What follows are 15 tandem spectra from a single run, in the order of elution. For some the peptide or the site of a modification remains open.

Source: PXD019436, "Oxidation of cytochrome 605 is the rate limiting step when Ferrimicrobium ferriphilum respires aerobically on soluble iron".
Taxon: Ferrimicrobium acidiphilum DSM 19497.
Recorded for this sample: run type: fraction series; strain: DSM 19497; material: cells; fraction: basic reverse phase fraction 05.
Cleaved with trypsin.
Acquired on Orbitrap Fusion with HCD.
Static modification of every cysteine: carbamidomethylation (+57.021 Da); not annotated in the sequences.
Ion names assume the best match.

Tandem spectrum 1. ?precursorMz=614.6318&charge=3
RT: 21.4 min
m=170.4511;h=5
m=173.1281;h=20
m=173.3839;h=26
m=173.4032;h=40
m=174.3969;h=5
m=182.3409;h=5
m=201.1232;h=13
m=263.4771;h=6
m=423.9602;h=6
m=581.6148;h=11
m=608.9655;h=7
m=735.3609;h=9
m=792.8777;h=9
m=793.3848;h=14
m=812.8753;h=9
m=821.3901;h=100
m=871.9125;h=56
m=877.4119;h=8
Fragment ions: y13^2 at 735.3609; y14^2 +N[+0.9840] at 792.8777; y15^2 +G at 821.3901; y16^2 +T at 871.9125; y16^3 at 581.6148; b2 +VT at 201.1232; y15-17^2 at 812.8753; a2 at 173.1281; p-17^3 at 608.9655; y14^2+i at 793.3848
Call: VTGN[+0.9840]CTQHQAEVANAIK
Match confidence: 55%
Competing matches: VTGNCTQHQAEVAN[+0.9840]AIK [10%]; VTGNCTQ[+0.9840]HQAEVANAIK [10%]; VTGNCTQHQ[+0.9840]AEVANAIK [10%]

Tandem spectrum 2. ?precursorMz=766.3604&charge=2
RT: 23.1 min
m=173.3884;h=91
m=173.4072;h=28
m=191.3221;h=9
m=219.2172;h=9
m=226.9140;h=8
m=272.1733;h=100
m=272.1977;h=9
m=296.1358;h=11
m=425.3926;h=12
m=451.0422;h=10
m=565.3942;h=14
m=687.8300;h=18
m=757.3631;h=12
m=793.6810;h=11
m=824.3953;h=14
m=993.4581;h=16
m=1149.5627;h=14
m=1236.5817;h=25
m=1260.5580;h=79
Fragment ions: y2 +PR at 272.1733; y9 at 993.4581; y11 +GV at 1149.5627; y12 +S at 1236.5817; b3 +GTH at 296.1358; b9 at 824.3953; b13 at 1260.5580; p-18^2 at 757.3631
Call: GTHSGVN[+0.9840]GIYSADPR
Match confidence: 80%
Competing matches: something unlisted [20%]

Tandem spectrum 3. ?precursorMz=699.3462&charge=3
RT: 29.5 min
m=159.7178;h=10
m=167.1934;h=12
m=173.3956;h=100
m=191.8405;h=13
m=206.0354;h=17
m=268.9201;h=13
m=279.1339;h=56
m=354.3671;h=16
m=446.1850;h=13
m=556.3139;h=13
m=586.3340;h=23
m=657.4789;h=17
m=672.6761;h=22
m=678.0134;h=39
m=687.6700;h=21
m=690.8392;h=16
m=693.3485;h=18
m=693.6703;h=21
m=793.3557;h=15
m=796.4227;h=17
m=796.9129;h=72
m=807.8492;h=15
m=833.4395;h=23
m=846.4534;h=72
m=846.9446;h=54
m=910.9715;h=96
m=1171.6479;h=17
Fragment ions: y7 at 833.4395; y10 +PIK at 1171.6479; y10^2 at 586.3340; y13^2 +YQ[+0.9840]E at 796.9129; y14^2 +V at 846.4534; y15^2 +E at 910.9715; p-64^3 at 678.0134; p-18^3 at 693.3485; p-17^3 at 693.6703
Call: M[+15.9949]QEVYQ[+0.9840]EPIKESLVTER
Match confidence: 75%
Competing matches: something unlisted [25%]

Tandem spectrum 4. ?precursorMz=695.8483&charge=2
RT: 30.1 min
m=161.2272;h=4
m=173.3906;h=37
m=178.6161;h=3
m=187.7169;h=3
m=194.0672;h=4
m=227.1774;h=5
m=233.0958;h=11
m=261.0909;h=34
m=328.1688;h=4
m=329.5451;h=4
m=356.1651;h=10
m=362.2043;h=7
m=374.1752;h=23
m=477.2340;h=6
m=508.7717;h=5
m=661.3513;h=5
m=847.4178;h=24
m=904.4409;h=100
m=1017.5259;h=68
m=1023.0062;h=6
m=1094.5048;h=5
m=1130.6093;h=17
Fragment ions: y3 +SQK at 362.2043; y4 +D at 477.2340; y6 +AI at 661.3513; y8 +GQ[+0.9840] at 847.4178; y9 +G at 904.4409; y10 +L at 1017.5259; y11 +I at 1130.6093; b2 +EM at 261.0909; b3 +I at 374.1752; b3-18 at 356.1651; a2 at 233.0958; int IL at 227.1774
Call: EMILGGQ[+0.9840]AIDSQK
Match confidence: 95%

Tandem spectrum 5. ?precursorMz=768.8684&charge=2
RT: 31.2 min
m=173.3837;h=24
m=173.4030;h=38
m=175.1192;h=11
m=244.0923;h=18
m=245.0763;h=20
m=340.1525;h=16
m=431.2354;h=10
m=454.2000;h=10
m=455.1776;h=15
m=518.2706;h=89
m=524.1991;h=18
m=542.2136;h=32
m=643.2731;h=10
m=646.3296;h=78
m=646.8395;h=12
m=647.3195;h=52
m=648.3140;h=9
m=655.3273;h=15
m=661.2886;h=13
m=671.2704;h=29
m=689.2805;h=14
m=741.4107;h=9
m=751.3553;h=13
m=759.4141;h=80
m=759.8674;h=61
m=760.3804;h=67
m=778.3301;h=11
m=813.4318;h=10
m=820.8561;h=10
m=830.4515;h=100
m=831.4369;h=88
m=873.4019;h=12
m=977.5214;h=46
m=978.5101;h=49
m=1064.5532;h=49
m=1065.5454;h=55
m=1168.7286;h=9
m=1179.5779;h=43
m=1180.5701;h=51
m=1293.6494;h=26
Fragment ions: y1 +R at 175.1192; y3 +QQ at 431.2354; y4 +S at 518.2706; y5 +Q at 646.3296; y6 +L at 759.4141; y7 +A at 830.4515; y8 +F at 977.5214; y9 +S at 1064.5532; y10 +D at 1179.5779; y11^2 +L at 646.8395; b2 +Q[+0.9840]D at 245.0763; b7 at 778.3301; y6-18 at 741.4107; y7-17 at 813.4318; b3-18 at 340.1525; b4-18 at 455.1776; b5-18 at 542.2136; b6-18 at 689.2805; b8-18 at 873.4019; p-18^2 at 759.8674
Call: Q[+0.9840]DLDSFALQSQQR
Match confidence: 90%

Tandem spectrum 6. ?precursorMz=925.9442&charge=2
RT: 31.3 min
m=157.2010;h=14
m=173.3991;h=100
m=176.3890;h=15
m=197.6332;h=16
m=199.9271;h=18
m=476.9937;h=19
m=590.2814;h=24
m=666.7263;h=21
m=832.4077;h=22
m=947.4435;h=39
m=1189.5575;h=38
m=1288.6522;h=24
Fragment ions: y5 at 590.2814; y7 +EL at 832.4077; y8 +D at 947.4435; y10 +EI at 1189.5575; y11 +V at 1288.6522
Call: LSSM[+15.9949]QVEIDELTNAQ[+0.9840]R
Match confidence: 50%
Competing matches: LSSM[+15.9949]QVEIDELTN[+0.9840]AQR [40%]; something unlisted [10%]

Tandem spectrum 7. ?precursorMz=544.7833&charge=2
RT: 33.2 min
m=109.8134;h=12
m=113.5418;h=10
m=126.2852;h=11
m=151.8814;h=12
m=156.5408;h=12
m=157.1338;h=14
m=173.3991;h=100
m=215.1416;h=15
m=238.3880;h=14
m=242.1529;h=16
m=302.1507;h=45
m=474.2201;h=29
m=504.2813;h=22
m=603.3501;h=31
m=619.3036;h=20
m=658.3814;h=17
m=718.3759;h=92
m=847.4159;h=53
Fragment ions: y4 at 504.2813; y5 +V at 603.3501; y6 +D at 718.3759; y7 +E at 847.4159; b3 +GAL at 242.1529
Call: GALEDVLERS
Match confidence: 90%

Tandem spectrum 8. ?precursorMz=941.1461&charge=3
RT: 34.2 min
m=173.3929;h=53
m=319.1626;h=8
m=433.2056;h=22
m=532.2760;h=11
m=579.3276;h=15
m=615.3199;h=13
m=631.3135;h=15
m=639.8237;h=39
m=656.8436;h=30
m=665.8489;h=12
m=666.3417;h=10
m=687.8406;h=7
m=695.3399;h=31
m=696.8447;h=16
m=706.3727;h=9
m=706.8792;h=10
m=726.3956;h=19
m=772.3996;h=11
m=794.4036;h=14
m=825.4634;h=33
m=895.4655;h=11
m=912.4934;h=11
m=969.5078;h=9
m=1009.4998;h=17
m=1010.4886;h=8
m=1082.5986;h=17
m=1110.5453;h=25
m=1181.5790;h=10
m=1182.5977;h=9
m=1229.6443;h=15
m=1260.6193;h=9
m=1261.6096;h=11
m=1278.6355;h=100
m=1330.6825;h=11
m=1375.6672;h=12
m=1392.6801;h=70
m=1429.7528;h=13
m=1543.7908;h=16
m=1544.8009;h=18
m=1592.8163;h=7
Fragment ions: y3 +N[+0.9840]GK at 319.1626; y4 +N at 433.2056; y5 +V at 532.2760; y6 +Y at 695.3399; y7 +V at 794.4036; y8 +T at 895.4655; y9 +N at 1009.4998; y10 +T at 1110.5453; y11 +A at 1181.5790; y12 +P at 1278.6355; y12^2 at 639.8237; y13 +N at 1392.6801; y13^2 at 696.8447; y15 +TV at 1592.8163; b5 at 579.3276; b6 +F at 726.3956; b7 +V at 825.4634; b8 +S at 912.4934; b9 +G at 969.5078; b10 +L at 1082.5986; b11 +M[+15.9949] at 1229.6443; b11^2 at 615.3199; b12 +T at 1330.6825; b12^2 at 665.8489; b13 +V at 1429.7528; b14 +N at 1543.7908; b14^2 at 772.3996; y12-18 at 1260.6193; y12-17 at 1261.6096; y12-17^2 at 631.3135; y13-17 at 1375.6672; y13-18^2 at 687.8406; b12-18^2 at 656.8436; b13-18^2 at 706.3727; b13-17^2 at 706.8792; b14+i at 1544.8009
Call: VTHQLFVSGLM[+15.9949]TVNPATNTVYVNN[+0.9840]GK
Match confidence: 95%

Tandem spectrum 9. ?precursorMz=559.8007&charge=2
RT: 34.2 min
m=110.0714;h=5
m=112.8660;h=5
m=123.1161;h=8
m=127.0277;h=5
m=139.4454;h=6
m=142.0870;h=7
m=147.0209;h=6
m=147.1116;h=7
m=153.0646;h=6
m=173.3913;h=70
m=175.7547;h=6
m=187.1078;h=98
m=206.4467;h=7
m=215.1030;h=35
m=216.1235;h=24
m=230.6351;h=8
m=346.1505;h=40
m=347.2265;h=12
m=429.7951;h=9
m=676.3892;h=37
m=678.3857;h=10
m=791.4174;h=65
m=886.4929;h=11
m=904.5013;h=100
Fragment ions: y1 +K at 147.1116; y3 +TV at 347.2265; y6 +TLD at 676.3892; y7 +D at 791.4174; y8 +L at 904.5013; b2 +DV at 215.1030; y8-18 at 886.4929; a2 at 187.1078
Call: DVLDTLDTVK
Match confidence: 99%

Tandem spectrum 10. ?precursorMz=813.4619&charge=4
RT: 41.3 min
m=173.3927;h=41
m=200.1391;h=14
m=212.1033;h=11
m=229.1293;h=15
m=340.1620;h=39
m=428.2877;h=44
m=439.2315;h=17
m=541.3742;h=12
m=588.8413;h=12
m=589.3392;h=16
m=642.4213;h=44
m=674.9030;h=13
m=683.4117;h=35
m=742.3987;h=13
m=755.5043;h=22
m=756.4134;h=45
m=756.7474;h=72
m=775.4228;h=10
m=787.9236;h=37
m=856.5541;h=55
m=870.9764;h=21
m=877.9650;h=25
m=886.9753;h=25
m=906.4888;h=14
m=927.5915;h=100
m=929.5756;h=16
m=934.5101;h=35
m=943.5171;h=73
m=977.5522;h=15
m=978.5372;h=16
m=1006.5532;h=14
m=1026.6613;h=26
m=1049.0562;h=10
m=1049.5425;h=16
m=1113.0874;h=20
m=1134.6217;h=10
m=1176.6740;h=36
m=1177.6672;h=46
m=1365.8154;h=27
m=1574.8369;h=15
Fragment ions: y4 at 428.2877; y5 +I at 541.3742; y6 +T at 642.4213; y7 +I at 755.5043; y8 +T at 856.5541; y9 +A at 927.5915; y10 +V at 1026.6613; y13 +PNQ at 1365.8154; y13^2 at 683.4117; b2 +AK at 200.1391; b11 at 1177.6672; b11^2 at 589.3392; b14 +PWN at 1574.8369; b14^2 at 787.9236; b16^2 +PT at 886.9753; b17^2 +L at 943.5171; b19^2 +PN at 1049.0562; b20^2 +Q at 1113.0874; b20^3 at 742.3987; b21^3 +V at 775.4228; y13-17^2 at 674.9030; b16-18^2 at 877.9650; b17-18^2 at 934.5101; int NP at 212.1033; int TTH at 340.1620; int PNQV at 439.2315
Call: AKPITN[+0.9840]TTHLVPWNPTLPNQVATITIPALK
Match confidence: 40%
Competing matches: AKPITNTTHLVPWN[+0.9840]PTLPNQVATITIPALK [40%]; something unlisted [20%]

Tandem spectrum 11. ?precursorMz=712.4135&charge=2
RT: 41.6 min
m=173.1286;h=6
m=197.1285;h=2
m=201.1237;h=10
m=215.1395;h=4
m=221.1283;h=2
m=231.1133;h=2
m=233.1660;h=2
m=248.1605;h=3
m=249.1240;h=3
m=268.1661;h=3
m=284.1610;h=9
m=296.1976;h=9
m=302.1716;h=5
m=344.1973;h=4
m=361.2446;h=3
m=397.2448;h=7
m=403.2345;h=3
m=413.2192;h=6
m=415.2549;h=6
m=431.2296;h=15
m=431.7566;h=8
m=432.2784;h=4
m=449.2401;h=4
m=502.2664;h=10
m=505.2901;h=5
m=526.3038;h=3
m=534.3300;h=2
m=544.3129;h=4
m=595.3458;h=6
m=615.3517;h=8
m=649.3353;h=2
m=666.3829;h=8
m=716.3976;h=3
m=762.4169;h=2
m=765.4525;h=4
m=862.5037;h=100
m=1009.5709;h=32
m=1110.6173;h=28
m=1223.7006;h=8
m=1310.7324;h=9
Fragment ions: y2 +TK at 248.1605; y3 +I at 361.2446; y4 +A at 432.2784; y5 +Y at 595.3458; y6 +A at 666.3829; y7 +V at 765.4525; y8 +P at 862.5037; y8^2 at 431.7566; y9 +F at 1009.5709; y9^2 at 505.2901; y10 +T at 1110.6173; y11 +L at 1223.7006; y12 +S at 1310.7324; b2 +IS at 201.1237; b4 +LT at 415.2549; b3-18 at 296.1976; b4-18 at 397.2448; b5-18 at 544.3129; a2 at 173.1286; int PV at 197.1285; int LT at 215.1395; int TF-28 at 221.1283; int TF-18 at 231.1133; int TF at 249.1240; int PVA at 268.1661; int SLT-18 at 284.1610; int SLT at 302.1716; int FPV at 344.1973; int PVAY at 431.2296; int SLTF at 449.2401; int PVAYA at 502.2664; int PVAYAI at 615.3517
Call: ISLTFPVAYAITK
Match confidence: 99%

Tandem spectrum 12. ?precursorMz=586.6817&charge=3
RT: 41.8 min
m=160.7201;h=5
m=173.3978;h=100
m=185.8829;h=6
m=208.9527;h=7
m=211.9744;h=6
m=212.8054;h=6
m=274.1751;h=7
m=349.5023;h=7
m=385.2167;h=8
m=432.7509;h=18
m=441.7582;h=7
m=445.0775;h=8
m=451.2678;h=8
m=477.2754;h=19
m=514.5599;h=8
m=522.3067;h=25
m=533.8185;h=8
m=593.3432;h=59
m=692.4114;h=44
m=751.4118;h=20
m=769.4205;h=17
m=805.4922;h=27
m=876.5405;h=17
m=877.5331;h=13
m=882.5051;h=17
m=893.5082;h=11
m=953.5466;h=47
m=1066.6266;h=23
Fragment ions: y3 +YLR at 451.2678; y4 +A at 522.3067; y5 +A at 593.3432; y6 +V at 692.4114; y7 +L at 805.4922; y8 +A at 876.5405; b7 at 769.4205; b7^2 at 385.2167; b8 +I at 882.5051; b8^2 at 441.7582; b9 +A at 953.5466; b9^2 at 477.2754; b10 +L at 1066.6266; b10^2 at 533.8185; b7-18 at 751.4118; b8-18^2 at 432.7509
Call: RTVEVPSIALVAAYLR
Match confidence: 90%

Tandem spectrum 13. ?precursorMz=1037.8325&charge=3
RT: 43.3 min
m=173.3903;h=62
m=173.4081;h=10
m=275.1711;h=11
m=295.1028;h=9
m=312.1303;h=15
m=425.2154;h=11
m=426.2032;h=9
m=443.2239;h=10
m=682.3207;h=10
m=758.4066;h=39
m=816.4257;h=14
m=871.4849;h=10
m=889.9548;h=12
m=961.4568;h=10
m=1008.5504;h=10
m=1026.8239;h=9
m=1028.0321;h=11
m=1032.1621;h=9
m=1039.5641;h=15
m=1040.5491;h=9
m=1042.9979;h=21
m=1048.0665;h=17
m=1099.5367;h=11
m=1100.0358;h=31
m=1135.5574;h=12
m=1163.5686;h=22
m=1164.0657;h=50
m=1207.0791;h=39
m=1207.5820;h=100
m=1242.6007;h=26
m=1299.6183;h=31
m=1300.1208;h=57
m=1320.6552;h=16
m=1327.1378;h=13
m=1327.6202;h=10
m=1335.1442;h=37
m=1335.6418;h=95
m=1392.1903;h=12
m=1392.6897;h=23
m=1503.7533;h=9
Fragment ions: y3 +AGK at 275.1711; y8 at 758.4066; y9 +L at 871.4849; y10 +H at 1008.5504; y15 at 1503.7533; y18^2 +EW[+31.9898]A at 961.4568; y19^2 +Y at 1042.9979; y20^2 +L at 1099.5367; y22^2 +GA at 1163.5686; y23^2 +S at 1207.0791; y24^2 +A at 1242.6007; y25^2 +N at 1299.6183; y26^2 +A at 1335.1442; b5 at 443.2239; b4-18 at 312.1303; b5-18 at 425.2154; b5-17 at 426.2032; b8-17 at 682.3207; p-17^3 at 1032.1621; y22^2+i at 1164.0657; y23^2+i at 1207.5820; y25^2+i at 1300.1208; y26^2+i at 1335.6418
Call: ANGSIANASGALYEW[+31.9898]AGGYAFHLPTVADAGK
Match confidence: 35%
Competing matches: something unlisted [65%]

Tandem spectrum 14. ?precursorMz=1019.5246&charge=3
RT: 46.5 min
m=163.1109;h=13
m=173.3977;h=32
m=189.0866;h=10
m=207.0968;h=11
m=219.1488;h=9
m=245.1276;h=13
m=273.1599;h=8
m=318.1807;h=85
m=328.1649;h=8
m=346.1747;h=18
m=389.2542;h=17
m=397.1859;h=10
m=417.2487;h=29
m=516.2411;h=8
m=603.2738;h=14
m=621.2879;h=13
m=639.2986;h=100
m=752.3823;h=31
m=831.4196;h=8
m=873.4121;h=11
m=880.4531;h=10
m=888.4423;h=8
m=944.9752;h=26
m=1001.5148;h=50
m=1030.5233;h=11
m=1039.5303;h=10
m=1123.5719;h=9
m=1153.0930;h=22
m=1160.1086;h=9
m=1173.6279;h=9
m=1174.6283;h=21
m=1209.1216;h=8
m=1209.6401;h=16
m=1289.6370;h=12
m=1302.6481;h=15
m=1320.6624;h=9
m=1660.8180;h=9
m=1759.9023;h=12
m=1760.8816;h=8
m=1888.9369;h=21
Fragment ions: y2 +TS at 207.0968; y6 at 639.2986; y7 +L at 752.3823; y25^2 at 1320.6624; b3 +AVF at 318.1807; b4 +V at 417.2487; b13 at 1289.6370; b22^2 at 1153.0930; b23^2 +L at 1209.6401; y2-18 at 189.0866; y6-18 at 621.2879; b20-17^2 at 1030.5233; a4 at 389.2542; int PF at 245.1276; int PFT-18 at 328.1649; int PFT at 346.1747
Call: AVFVPNASYSGPVKPSLSQFVELPFTSTS
Match confidence: 60%
Competing matches: something unlisted [40%]

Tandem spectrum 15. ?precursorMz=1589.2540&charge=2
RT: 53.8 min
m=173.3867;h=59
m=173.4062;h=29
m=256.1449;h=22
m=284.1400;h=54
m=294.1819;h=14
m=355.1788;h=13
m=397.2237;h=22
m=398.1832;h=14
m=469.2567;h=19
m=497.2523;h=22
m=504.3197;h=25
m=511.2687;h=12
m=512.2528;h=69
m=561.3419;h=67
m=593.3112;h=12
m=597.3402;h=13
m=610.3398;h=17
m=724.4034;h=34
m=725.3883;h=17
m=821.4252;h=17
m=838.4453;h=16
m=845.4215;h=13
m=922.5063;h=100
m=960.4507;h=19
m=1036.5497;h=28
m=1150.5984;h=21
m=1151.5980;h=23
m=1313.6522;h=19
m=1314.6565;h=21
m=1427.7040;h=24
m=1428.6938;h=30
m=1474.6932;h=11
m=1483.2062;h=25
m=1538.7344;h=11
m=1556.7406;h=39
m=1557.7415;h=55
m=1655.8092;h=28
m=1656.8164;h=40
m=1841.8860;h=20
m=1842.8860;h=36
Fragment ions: nothing assigned
Call: no peptide assigned